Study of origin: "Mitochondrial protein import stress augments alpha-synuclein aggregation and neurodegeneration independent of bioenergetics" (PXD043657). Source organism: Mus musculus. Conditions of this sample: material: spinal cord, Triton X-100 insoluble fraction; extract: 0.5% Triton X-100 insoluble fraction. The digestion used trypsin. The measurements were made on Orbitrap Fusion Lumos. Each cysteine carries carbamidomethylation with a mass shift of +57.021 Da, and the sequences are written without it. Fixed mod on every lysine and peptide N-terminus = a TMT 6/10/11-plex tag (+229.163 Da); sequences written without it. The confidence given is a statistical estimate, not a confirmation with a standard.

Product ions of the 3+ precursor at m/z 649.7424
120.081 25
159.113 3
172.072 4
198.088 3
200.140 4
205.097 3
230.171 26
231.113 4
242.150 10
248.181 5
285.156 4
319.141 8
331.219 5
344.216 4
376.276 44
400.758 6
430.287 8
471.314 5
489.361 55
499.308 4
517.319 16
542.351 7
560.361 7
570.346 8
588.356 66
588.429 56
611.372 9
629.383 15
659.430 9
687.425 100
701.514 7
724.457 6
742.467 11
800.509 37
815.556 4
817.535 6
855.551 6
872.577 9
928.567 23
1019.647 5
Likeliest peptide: TVSAVLQFGNIVLK [0.99]
Mods: only the fixed ones | Formula: C85[13C]8H157N19[15N]2O23 | Monoisotopic mass: 1946.1970 Da | Error: +4.3 ppm | Share of listed intensity explained: 86% | Bonds covered: 13 of 13 | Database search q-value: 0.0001 | Observed mass: 1946.205 Da
Peak identities: 120.081 = Imm-F, 172.072 = int. GN, 205.097 = int. FG, 230.171 = cleaved tag, 242.150 = int. LQ, 285.156 = int. GNI, 319.141 = int. FGN, 331.219 = b1, 376.276 = y1, 430.287 = b2, 489.361 = y2, 499.308 = b3-18, 517.319 = b3, 560.361 = a4, 570.346 = b4-18, 588.356 = b4, 588.429 = y3, 659.430 = a5, 687.425 = b5, 701.514 = y4, 800.509 = b6, 815.556 = y5, 855.551 = y6-17, 872.577 = y6, 928.567 = b7, 1019.647 = y7